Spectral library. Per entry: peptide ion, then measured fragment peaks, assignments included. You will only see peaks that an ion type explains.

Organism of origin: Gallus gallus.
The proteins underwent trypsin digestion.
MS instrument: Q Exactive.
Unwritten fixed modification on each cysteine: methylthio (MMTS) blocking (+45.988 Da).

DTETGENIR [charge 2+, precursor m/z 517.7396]
102.056 → 33 E immonium
158.091 → 10 y1-NH3
175.119 → 55 y1
189.087 → 59 a2
199.074 → 54 b2-H2O
217.082 → 27 b2
271.177 → 6 y2-NH3
328.114 → 20 b3-H2O
402.242 → 24 y3
588.311 → 72 y5
671.344 → 7 y6-H2O
689.358 → 100 y6
800.389 → 23 y7-H2O
818.400 → 61 y7
Confidence: 99%

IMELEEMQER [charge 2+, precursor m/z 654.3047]
102.057 → 14 E immonium
104.053 → 16 M immonium
175.118 → 36 y1
374.177 → 24 b3
432.221 → 9 y3
563.260 → 21 y4
692.304 → 30 y5
821.346 → 48 y6
1045.457 → 17 y8-H2O
1063.476 → 100 y8
1194.516 → 32 y9
Confidence: 99%

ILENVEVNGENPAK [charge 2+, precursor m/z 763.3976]
102.055 → 16 E immonium
130.084 → 12 y1-NH3
147.113 → 25 y1
283.139 → 5 int NPA
315.200 → 57 y3
325.149 → 16 int ENV-H2O
343.160 → 19 int ENV
415.156 → 7 int NGEN
429.247 → 30 y4
470.259 → 15 b4
519.768 → 11 y10-H2O 2+
615.310 → 25 y6
729.354 → 54 y7
828.421 → 55 y8
957.464 → 100 y9
1056.524 → 29 y10
1153.558 → 10 y11-NH3
1170.567 → 38 y11
1299.618 → 48 y12
Confidence: 99%